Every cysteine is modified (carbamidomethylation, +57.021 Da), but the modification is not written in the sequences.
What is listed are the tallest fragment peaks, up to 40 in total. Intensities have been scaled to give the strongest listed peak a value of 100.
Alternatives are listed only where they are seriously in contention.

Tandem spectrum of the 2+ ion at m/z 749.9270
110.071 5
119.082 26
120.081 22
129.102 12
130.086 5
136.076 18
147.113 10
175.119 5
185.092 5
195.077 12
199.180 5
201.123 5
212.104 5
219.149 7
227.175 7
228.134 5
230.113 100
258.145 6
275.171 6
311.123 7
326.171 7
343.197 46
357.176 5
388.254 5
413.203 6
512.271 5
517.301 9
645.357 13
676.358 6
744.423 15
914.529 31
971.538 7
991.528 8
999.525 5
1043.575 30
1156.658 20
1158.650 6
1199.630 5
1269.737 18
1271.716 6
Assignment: TQLLEGLVQELQK
Confidence in the match: confident, 99%
Explained intensity: 69%
Bonds covered: 10 of 12
Measured neutral mass: 1497.839 Da
Interpreted peaks: 230.113 [b2], 343.197 [b3], 914.529 [y8], 1043.575 [y9], 1156.658 [y10], 1269.737 [y11], 744.423 [y6], 645.357 [y5], 129.102 [y1-H2O], 147.113 [y1], 517.301 [y4], 326.171 [b3-NH3], 227.175 [LL internal], 258.145 [y2-NH3], 275.171 [y2], 199.180 [LL-CO internal], 212.104 [b2-H2O], 228.134 [VQ internal], 388.254 [y3], 130.086 [y1-NH3], 357.176 [VQE internal]

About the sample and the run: The sample was prepared from Homo sapiens. The sample: run type: fraction series; strain: Hep3B; material: cells; health: hepatocellular carcinoma; method: Q Exactive, data-dependent LC-MS/MS; fraction: fraction 13. Note that fragmentation was by HCD.